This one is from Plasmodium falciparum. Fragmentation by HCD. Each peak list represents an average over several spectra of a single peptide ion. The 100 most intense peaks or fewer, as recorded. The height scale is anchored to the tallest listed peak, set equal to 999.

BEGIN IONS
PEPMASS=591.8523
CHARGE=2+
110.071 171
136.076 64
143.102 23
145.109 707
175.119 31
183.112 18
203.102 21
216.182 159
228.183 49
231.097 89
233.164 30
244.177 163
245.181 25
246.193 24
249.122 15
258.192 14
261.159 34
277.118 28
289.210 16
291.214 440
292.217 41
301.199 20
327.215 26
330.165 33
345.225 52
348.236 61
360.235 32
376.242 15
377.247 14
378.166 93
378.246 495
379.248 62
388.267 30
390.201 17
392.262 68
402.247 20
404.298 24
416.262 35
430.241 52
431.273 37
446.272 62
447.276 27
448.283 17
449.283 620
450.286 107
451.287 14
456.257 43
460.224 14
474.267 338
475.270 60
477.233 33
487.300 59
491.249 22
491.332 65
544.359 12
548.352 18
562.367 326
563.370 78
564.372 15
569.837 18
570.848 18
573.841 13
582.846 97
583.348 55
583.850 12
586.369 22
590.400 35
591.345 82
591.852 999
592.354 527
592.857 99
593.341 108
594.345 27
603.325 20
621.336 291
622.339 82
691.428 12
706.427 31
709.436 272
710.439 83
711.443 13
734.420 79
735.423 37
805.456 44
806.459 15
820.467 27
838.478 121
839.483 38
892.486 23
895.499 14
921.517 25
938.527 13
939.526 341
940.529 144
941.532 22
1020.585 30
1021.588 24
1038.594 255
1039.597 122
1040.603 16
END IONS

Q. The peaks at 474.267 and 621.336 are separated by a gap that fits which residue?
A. Gap of 147.069 observed, consistent with residue mass 147.068 for phenylalanine (F).

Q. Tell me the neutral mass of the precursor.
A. Take the m/z, subtract 1.00728, multiply what remains by 2, and you get 1181.690 Da.

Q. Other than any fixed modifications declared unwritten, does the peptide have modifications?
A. Yes, specifically an iTRAQ 4-plex tag on the N-terminus and an iTRAQ 4-plex tag on K8.

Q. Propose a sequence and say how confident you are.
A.
1. (itraq4)-VTEFIASK(itraq4) (confidence 99%)

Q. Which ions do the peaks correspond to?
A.
591.85: parent²⁺
145.11: tag ion
449.28: y3
592.35: parent²⁺ iso1
378.25: y2
291.21: y1
939.53: y7
474.27: b3
562.37: y4
621.34: b4
709.44: y5
244.18: b1
216.18: a1
940.53: y7 iso1
838.48: y6
593.34: a4
450.29: y3 iso1
592.86: parent²⁺ iso2
582.85: parent-H2O²⁺
378.17: internal TEF
231.10: internal TE
710.44: y5 iso1
622.34: b4 iso1
734.42: b5
563.37: y4 iso1
379.25: y2 iso1
446.27: a3
475.27: b3 iso1
583.35: parent-H2O²⁺ iso1
345.23: b2
805.46: b6
456.26: b3-H2O
292.22: y1 iso1
839.48: y6 iso1
431.27: y3-H2O
735.42: b5 iso1
261.16: internal FI
360.24: y2-H2O
706.43: a5
233.16: internal FI-CO
277.12: internal EF
447.28: a3 iso1
820.47: y6-H2O
594.35: a4 iso1
327.22: b2-H2O
245.18: b1 iso1
921.52: y7-H2O
892.49: b7
491.25: internal TEFI
941.53: y7 iso2
203.10: internal TE-CO
603.33: b4-H2O
448.28: a3 iso2
390.20: internal EFI
249.12: internal EF-CO
564.37: y4 iso2
806.46: b6 iso1
451.29: y3 iso2
711.44: y5 iso2
691.43: y5-H2O
544.36: y4-H2O
583.85: parent-H2O²⁺ iso2

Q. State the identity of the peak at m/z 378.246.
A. You are looking at y2 at m/z 378.246, which corresponds to the last 2 residues (SK), charge 1+.